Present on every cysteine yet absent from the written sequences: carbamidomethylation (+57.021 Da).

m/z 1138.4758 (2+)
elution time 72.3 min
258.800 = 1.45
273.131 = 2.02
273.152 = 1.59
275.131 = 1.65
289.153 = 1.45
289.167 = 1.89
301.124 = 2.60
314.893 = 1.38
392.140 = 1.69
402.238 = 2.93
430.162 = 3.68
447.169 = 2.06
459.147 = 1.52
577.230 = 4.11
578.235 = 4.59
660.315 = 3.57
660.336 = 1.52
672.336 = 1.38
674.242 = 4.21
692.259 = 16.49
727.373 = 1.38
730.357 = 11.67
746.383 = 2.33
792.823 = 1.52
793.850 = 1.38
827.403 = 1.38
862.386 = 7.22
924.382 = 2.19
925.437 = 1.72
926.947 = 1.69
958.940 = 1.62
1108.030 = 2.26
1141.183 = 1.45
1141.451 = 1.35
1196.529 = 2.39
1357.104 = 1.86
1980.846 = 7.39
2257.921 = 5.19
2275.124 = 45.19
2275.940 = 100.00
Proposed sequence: NWEFDPYEGFESDEEIGGR (confidence 90%)
Modified residues: none | Chemical formula: C101H134N24O37 | Calculated monoisotopic mass: 2274.9342 Da | Precursor mass error: +1.3 ppm | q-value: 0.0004 | Neutral mass: 2274.937 Da | Residues the ladder does not order: N1-W2, P6-E11, S12-D13, G17-R19
Marked peaks: 692.259 is b5+; 862.386 is y8+; 674.242 is b5-H2O+; 577.230 is b4+; 430.162 is b3+; 402.238 is y4+; 301.124 is b2+; 273.131 is a2+; 289.167 is y3+; 660.336 is y6+; 792.823 is y14++

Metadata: The peptides come from proteins digested with trypsin.